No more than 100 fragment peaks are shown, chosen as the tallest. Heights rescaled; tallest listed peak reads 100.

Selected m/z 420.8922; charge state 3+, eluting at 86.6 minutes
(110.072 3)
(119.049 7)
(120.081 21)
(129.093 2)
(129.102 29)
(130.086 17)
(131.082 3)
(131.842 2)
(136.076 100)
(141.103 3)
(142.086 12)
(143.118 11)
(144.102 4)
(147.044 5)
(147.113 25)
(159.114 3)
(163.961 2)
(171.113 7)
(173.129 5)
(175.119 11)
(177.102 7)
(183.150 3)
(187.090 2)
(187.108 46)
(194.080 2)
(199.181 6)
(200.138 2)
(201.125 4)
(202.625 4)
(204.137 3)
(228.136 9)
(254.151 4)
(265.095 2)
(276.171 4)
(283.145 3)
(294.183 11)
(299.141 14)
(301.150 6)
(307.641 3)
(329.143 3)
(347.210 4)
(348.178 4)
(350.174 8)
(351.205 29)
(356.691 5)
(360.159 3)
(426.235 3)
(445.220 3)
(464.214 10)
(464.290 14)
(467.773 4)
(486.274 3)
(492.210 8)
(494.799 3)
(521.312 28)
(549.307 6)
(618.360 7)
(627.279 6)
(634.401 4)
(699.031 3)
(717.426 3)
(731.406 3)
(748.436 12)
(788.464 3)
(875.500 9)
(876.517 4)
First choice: YYK(cm)NIGLGFK
Est. probability: 75%
Other contenders: none
Fragment annotation: {"120.081": "immonium F", "129.102": "y1-H2O", "130.086": "y1-NH3", "136.076": "immonium Y", "143.118": "IG-CO internal", "147.113": "y1", "171.113": "IG internal", "228.136": "NI internal", "276.171": "y2-H2O", "294.183": "y2", "299.141": "a2", "301.150": "K(cm)N internal", "350.174": "YK(cm) internal", "351.205": "y3", "464.214": "YK(cm)N internal", "464.290": "y4", "467.773": "y8²⁺", "521.312": "y5", "549.307": "y9²⁺", "627.279": "b4", "634.401": "y6", "731.406": "y7-NH3", "748.436": "y7"}

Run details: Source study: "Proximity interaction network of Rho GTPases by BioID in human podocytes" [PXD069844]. Sample from Homo sapiens. Proteolysis: trypsin. These spectra were measured on Orbitrap Fusion.